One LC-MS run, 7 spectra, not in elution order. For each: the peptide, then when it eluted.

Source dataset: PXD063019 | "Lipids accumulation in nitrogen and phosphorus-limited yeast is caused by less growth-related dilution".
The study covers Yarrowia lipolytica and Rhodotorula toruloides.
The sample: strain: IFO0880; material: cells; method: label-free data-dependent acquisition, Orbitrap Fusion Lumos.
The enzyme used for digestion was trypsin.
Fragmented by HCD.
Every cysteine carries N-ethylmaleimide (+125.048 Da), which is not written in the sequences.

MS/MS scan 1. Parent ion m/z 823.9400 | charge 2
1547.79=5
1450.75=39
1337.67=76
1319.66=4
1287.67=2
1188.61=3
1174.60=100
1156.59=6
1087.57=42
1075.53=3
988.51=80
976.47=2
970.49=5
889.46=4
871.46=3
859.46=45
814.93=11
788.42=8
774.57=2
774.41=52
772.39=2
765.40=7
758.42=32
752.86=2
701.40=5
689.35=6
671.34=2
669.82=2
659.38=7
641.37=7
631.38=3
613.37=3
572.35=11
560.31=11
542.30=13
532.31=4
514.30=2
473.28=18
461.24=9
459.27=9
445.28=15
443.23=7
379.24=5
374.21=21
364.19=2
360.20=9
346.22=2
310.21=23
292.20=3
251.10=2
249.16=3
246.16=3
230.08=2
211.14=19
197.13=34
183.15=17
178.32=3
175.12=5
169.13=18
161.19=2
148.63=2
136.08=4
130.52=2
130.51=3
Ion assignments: 1174.60 is y11, 988.51 is y9, 1337.67 is y12, 774.41 is y14++, 859.46 is y8, 1087.57 is y10, 1450.75 is y13, 197.13 is b2, 758.42 is y7, 310.21 is b3, 374.21 is int PLY, 211.14 is int PL, 169.13 is a2, 473.28 is b4, 183.15 is int PL-CO, 445.28 is a4, 542.30 is b5-H2O, 560.31 is b5, 814.93 is p-H2O++, 572.35 is y5, 461.24 is int PLYS, 360.20 is y3, 459.27 is y4, 788.42 is b7, 659.38 is b6, 765.40 is y14-H2O++, 641.37 is b6-H2O, 689.35 is int PLYSVE, 1156.59 is y11-H2O, 175.12 is y1, 701.40 is y6, 970.49 is y9-H2O, 1547.79 is y14, 136.08 is imm(Y), 1319.66 is y12-H2O, 532.31 is a5, 889.46 is b8, 631.38 is a6, 1188.61 is b11, 246.16 is y2, 1075.53 is b10, 871.46 is b8-H2O, 292.20 is b3-H2O, 251.10 is int YS, 364.19 is int LYS
Peptide candidates:
1. VPLYSVETGEIVNAR - 0.99
tR = 62.0 min

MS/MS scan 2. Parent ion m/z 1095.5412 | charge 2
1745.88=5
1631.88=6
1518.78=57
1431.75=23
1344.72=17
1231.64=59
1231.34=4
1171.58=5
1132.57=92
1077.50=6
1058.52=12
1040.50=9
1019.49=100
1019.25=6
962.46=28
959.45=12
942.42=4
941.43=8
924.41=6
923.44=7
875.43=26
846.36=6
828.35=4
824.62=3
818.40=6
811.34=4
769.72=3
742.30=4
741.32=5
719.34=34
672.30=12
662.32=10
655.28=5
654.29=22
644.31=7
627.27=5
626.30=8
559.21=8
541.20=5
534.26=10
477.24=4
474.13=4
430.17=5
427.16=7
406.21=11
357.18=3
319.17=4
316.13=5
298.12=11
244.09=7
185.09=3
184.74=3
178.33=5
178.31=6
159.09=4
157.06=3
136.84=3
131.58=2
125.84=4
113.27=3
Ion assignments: 1019.49 is y13, 1132.57 is y14, 1231.64 is y15, 1518.78 is y18, 719.34 is y9, 962.46 is y12, 875.43 is y11, 1431.75 is y17, 654.29 is b5-H2O, 1344.72 is y16, 1058.52 is b9, 672.30 is b5, 959.45 is b8, 298.12 is b2-H2O, 406.21 is y4, 662.32 is y8, 534.26 is y6, 1040.50 is b9-H2O, 941.43 is b8-H2O, 559.21 is b4, 644.31 is y8-H2O, 244.09 is int EN, 427.16 is b3-H2O, 1631.88 is y19, 846.36 is b7, 818.40 is y10, 541.20 is b4-H2O, 430.17 is int WEN, 655.28 is b5-NH3, 316.13 is b2, 741.32 is b6-H2O, 319.17 is y3, 477.24 is y5, 828.35 is b7-H2O, 742.30 is b6-NH3, 942.42 is b8-NH3, 159.09 is imm(W), 357.18 is int ENI
Peptide candidates:
1. EWENISSLVLGSGVGGAGASSGR - 0.99
tR = 82.5 min

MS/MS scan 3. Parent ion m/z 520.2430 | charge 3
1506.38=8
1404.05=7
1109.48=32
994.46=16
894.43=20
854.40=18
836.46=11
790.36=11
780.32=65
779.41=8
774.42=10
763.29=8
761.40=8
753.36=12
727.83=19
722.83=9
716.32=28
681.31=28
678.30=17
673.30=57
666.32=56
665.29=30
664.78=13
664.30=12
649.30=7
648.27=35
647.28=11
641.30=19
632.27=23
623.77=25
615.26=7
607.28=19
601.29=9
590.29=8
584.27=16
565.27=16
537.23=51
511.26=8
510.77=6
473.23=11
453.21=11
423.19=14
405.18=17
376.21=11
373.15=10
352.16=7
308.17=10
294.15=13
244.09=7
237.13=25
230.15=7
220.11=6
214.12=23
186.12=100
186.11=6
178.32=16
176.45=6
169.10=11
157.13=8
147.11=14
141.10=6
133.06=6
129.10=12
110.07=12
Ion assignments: 186.12 is a2, 780.32 is y6, 673.30 is y11++, 666.32 is b6, 537.23 is y4, 648.27 is y5-NH3, 1109.48 is y9, 665.29 is y5, 716.32 is y6-CH4SO, 623.77 is y10++, 214.12 is b2, 894.43 is b8, 641.30 is y11-CH4SO++, 405.18 is y3-H2O, 994.46 is y8, 565.27 is b5, 147.11 is y1, 423.19 is y3, 664.78 is y11-NH3++, 294.15 is y2, 129.10 is y1-H2O, 664.30 is y11-H2O++, 110.07 is imm(H), 647.28 is y5-H2O, 473.23 is y4-CH4SO, 453.21 is int VHDT, 722.83 is y12++, 601.29 is y5-CH4SO, 763.29 is y6-NH3, 779.41 is b7, 761.40 is b7-H2O, 649.30 is b6-NH3, 244.09 is int DQ, 352.16 is int VHD, 615.26 is y10-NH3++, 230.15 is y2-CH4SO
Peptide candidates:
1. NVVHDTLDQNEM(+15.99)K - 0.99
tR = 26.4 min

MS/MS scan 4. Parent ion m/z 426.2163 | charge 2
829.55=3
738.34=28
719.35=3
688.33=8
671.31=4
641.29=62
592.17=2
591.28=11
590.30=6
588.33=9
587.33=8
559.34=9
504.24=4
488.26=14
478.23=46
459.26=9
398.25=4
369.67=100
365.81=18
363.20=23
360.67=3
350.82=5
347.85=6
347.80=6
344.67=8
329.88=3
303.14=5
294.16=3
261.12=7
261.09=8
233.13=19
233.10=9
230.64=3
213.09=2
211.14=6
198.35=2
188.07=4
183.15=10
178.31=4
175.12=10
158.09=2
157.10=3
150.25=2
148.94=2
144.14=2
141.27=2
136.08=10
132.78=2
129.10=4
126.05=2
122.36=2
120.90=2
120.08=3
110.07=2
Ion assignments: 369.67 is y6++, 641.29 is y5, 478.23 is y4, 738.34 is y6, 363.20 is y3, 233.13 is int PY-CO, 136.08 is imm(Y), 183.15 is a2, 175.12 is y1, 261.12 is int PY, 211.14 is b2, 360.67 is y6-H2O++, 158.09 is y1-NH3
Peptide candidates:
1. LPYDTSR - 0.98
tR = 26.7 min

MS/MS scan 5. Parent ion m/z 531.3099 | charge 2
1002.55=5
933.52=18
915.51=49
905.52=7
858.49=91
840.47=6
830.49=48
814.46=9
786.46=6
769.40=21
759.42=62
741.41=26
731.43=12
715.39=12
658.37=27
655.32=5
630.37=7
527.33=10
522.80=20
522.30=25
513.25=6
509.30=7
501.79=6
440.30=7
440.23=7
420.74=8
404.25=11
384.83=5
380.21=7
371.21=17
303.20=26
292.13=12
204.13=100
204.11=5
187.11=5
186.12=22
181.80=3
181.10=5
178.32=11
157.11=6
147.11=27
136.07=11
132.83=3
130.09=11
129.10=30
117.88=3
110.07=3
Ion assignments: 204.13 is y2, 858.49 is b8, 759.42 is b7, 915.51 is b9, 830.49 is a8, 129.10 is y1-H2O, 147.11 is y1, 658.37 is b6, 303.20 is y3, 741.41 is b7-H2O, 522.30 is p-H2O++, 186.12 is y2-H2O, 522.80 is p-NH3++, 371.21 is b7-H2O++, 731.43 is a7, 130.09 is y1-NH3, 404.25 is y4, 527.33 is b5, 420.74 is b8-H2O++, 380.21 is b7++, 905.52 is y9, 440.30 is b4, 630.37 is a6, 840.47 is b8-H2O, 187.11 is y2-NH3
Peptide candidates:
1. RVIASMTVGK - 0.99
tR = 30.2 min

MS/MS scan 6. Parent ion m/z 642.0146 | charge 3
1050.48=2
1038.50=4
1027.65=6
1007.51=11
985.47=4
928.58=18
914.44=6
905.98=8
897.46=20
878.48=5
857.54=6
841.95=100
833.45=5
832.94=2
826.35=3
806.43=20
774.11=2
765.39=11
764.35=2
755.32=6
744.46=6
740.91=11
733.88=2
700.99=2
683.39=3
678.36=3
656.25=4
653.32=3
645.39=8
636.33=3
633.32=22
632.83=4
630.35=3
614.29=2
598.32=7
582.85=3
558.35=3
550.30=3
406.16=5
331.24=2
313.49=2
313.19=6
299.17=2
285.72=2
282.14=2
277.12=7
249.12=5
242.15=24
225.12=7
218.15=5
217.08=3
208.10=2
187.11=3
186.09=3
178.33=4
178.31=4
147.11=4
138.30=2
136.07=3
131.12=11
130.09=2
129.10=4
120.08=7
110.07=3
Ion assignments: 841.95 is y16++, 242.15 is b2, 806.43 is y15++, 897.46 is y17-NH3++, 928.58 is y9, 740.91 is y14++, 645.39 is y6, 905.98 is y17++, 225.12 is b2-NH3, 313.19 is b3, 857.54 is y8, 1027.65 is y10, 744.46 is y7, 218.15 is y2, 833.45 is y16-NH3++, 147.11 is y1, 129.10 is y1-H2O, 110.07 is imm(H), 582.85 is y11++, 683.39 is y13++, 636.33 is p-NH3+++, 558.35 is y5, 187.11 is int VS, 299.17 is int NLA, 832.94 is y16-H2O++, 1050.48 is b10-NH3, 130.09 is y1-NH3, 331.24 is y3
Peptide candidates:
1. LQAMDNSHVALVSLNLAK - 0.99
tR = 67.7 min

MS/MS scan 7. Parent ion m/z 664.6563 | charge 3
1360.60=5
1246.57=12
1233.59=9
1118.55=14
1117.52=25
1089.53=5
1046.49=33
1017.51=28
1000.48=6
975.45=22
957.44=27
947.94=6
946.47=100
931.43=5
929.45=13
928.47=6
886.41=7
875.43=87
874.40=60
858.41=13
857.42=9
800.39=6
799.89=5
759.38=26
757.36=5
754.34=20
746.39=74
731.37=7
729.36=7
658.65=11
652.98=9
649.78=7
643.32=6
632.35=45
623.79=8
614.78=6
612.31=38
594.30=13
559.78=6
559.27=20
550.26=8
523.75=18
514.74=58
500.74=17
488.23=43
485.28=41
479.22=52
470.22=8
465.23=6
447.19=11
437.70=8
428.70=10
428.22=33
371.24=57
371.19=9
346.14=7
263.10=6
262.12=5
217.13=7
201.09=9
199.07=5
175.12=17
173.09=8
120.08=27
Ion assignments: 946.47 is y8, 875.43 is y7, 746.39 is y6, 874.40 is b8, 514.74 is b10-H2O++, 371.24 is y3, 479.22 is b9-H2O++, 632.35 is y5, 488.23 is b9++, 485.28 is y4, 612.31 is b6, 1046.49 is b10, 428.22 is b4, 1017.51 is y9, 120.08 is imm(F), 957.44 is b9-H2O, 759.38 is b7, 1117.52 is b11, 975.45 is b9, 559.27 is b11++, 754.34 is b14++, 523.75 is b10++, 175.12 is y1, 500.74 is y9-NH3++, 1118.55 is y10, 929.45 is y8-NH3, 594.30 is b6-H2O, 858.41 is y7-NH3, 1246.57 is b12, 447.19 is int PSFD, 658.65 is p-H2O+++, 428.70 is b8-H2O++, 857.42 is y7-H2O, 1233.59 is y11, 201.09 is int AE, 371.19 is b7-H2O++, 550.26 is b11-H2O++, 623.79 is b12++, 173.09 is int TA, 437.70 is b8++, 729.36 is y6-NH3, 1000.48 is y9-NH3, 263.10 is int FD, 614.78 is b12-H2O++, 928.47 is y8-H2O, 559.78 is y10++, 465.23 is y8-NH3++, 1360.60 is b13, 262.12 is int NF, 1089.53 is a11
Peptide candidates:
1. RSPSPSFDTAAENFNPVR - 0.99
tR = 55.1 min